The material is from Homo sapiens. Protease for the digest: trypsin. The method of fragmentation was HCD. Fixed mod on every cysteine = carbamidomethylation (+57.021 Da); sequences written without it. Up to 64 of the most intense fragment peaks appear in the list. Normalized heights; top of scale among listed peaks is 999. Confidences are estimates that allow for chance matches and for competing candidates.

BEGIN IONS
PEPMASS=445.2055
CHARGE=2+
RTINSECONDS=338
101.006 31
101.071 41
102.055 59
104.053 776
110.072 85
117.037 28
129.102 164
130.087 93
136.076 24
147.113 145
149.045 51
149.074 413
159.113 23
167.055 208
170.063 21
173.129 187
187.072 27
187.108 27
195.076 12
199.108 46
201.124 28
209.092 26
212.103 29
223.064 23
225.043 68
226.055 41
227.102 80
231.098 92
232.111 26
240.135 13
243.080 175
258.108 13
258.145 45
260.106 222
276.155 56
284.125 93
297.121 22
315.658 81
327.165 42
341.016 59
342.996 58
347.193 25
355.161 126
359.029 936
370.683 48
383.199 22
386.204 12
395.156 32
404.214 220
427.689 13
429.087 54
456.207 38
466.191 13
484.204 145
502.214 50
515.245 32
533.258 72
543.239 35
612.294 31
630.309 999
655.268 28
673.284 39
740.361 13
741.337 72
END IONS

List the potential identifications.
MQPEGAEK (high)

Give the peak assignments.
| m/z | ion |
|---|---|
| 147.113 | y1 |
| 276.155 | y2 |
| 347.193 | y3 |
| 404.214 | y4 |
| 533.258 | y5 |
| 630.309 | y6 |
| 315.658 | y6++ |
| 260.106 | b2 |
| 129.102 | y1-H2O |
| 130.087 | y1-NH3 |
| 258.145 | y2-H2O |
| 386.204 | y4-H2O |
| 515.245 | y5-H2O |
| 612.294 | y6-H2O |
| 740.361 | y7-H2O |
| 741.337 | y7-NH3 |
| 370.683 | y7-H2O++ |
| 243.080 | b2-NH3 |
| 232.111 | a2 |
| 187.072 | internal-EG |
| 199.108 | internal-PE-CO |
| 209.092 | internal-PE-H2O |
| 227.102 | internal-PE |
| 258.108 | internal-EGA |
| 284.125 | internal-PEG |
| 355.161 | internal-QPE |
| 484.204 | internal-PEGAE |
| 101.071 | Q immonium |
| 102.055 | E immonium |
| 104.053 | M immonium |